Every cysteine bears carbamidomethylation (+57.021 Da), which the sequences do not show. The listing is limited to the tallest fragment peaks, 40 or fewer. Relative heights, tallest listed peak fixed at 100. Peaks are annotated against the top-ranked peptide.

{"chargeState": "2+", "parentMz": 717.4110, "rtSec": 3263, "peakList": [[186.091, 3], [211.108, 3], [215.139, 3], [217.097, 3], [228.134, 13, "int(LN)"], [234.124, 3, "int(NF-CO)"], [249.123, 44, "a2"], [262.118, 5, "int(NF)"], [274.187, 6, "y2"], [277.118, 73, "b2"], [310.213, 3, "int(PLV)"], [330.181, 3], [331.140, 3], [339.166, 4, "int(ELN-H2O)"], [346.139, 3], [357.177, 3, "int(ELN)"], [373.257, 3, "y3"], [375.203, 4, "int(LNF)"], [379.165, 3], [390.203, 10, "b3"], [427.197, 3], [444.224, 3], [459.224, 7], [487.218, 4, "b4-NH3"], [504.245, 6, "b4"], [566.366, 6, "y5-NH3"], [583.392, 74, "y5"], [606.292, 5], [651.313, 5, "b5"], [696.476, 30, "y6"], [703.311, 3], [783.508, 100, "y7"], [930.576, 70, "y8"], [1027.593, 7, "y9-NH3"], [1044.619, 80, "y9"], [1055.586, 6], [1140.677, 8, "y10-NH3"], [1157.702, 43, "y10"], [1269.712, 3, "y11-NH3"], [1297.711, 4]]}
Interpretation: FELNFSLPLVVR
Confidence: high, 99%
Modified residues: none
Molecular formula: C69H108N16O17
Calculated monoisotopic mass: 1432.8078 Da
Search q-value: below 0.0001
From protein: Putative mitochondrial outer membrane beta-barrel protein (CTHT_0046540, G0S9N6)
Taxon: Chaetomium thermophilum
Residues whose order the peaks leave open: F1-E2, P8-L9, V11-R12

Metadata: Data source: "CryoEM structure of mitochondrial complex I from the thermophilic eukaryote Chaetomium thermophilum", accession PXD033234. Source organism: Thermochaetoides thermophila. Mitochondrial complex I was purified from the thermophilic fungus Chaetomium thermophilum for a cryo-EM structure study. A single proteomic run checks the protein composition of the purified complex. Recorded for this sample: material: purified mitochondrial complex I. Cleavage enzyme: trypsin. Data were collected with HCD fragmentation on Orbitrap Fusion Lumos.